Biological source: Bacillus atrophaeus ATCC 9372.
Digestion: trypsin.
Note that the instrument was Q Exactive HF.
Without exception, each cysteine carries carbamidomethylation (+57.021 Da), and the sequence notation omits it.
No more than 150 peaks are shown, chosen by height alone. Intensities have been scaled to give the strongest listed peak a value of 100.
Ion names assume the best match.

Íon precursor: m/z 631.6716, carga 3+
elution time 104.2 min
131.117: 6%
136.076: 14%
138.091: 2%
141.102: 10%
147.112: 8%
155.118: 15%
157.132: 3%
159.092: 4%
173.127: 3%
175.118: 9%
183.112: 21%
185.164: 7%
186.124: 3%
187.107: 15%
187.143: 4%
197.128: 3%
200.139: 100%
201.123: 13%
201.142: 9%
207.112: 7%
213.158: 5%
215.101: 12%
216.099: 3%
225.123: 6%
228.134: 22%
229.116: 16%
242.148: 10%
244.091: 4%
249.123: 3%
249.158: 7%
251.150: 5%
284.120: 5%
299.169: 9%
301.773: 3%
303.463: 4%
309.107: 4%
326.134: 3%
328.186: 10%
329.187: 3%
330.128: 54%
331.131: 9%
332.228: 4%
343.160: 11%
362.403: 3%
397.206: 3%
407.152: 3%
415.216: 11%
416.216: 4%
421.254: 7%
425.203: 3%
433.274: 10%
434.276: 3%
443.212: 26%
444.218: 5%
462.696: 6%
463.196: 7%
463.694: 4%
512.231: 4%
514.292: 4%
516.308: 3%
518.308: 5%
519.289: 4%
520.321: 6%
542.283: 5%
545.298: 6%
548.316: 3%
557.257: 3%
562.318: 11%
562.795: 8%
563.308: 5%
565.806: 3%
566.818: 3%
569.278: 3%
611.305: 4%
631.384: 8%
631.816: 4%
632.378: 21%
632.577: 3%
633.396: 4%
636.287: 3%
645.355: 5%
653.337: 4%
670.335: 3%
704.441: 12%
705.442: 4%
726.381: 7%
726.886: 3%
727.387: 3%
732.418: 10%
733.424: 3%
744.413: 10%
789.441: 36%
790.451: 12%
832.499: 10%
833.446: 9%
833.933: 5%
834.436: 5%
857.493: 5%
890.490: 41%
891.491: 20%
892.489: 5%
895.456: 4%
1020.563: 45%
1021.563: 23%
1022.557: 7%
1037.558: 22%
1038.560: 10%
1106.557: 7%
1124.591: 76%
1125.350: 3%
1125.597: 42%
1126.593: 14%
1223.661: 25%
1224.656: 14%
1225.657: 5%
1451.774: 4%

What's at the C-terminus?
Lysine, K.

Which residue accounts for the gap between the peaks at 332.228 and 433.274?
A gap of 101.046 fits threonine (T), residue mass 101.048.

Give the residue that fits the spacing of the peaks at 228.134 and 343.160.
A gap of 115.026 fits aspartate (D), residue mass 115.027.

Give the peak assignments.
m/z 147.112: y1
m/z 332.228: y3
m/z 433.274: y4
m/z 562.318: y5
m/z 732.418: y7
m/z 789.441: y8
m/z 890.490: y9
m/z 1037.558: y10
m/z 519.289: y10++
m/z 1124.591: y11
m/z 562.795: y11++
m/z 1223.661: y12
m/z 1451.774: y14
m/z 726.381: y14++
m/z 833.446: y16++
m/z 228.134: b2
m/z 343.160: b3
m/z 557.257: b5
m/z 670.335: b6
m/z 545.298: y5-NH3
m/z 326.134: b3-NH3
m/z 425.203: b4-NH3
m/z 200.139: a2
m/z 185.164: int. LV-CO
m/z 186.124: int. GK
m/z 187.107: int. VS
m/z 201.123: int. ID-CO
m/z 213.158: int. LV
m/z 215.101: int. DV
m/z 216.099: int. TGG
m/z 229.116: int. ID
m/z 249.123: int. FT
m/z 328.186: int. IDV
m/z 330.128: int. DVD
m/z 415.216: int. DLVS
m/z 443.212: int. IDVD
m/z 201.142: a2 M+1
m/z 329.187: int. IDV M+1
m/z 331.131: int. DVD M+1
m/z 416.216: int. DLVS M+1
m/z 434.276: y4 M+1
m/z 444.218: int. IDVD M+1
m/z 726.886: y14++ M+1
m/z 727.387: y14++ M+2
m/z 733.424: y7 M+1
m/z 790.451: y8 M+1
m/z 891.491: y9 M+1
m/z 892.489: y9 M+2
m/z 1038.560: y10 M+1
m/z 1125.597: y11 M+1
m/z 1126.593: y11 M+2
m/z 1224.656: y12 M+1
m/z 1225.657: y12 M+2

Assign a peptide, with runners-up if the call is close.
NIDVDLVSFTGGIETGKK
Confidence: firm
Looks chimeric with: LQGMQALVFVR [z=2] - y1 175.118, b2 242.148, b3 299.169, y3 421.254, y4 520.321, y6 704.441, y7 832.499, y9 1020.563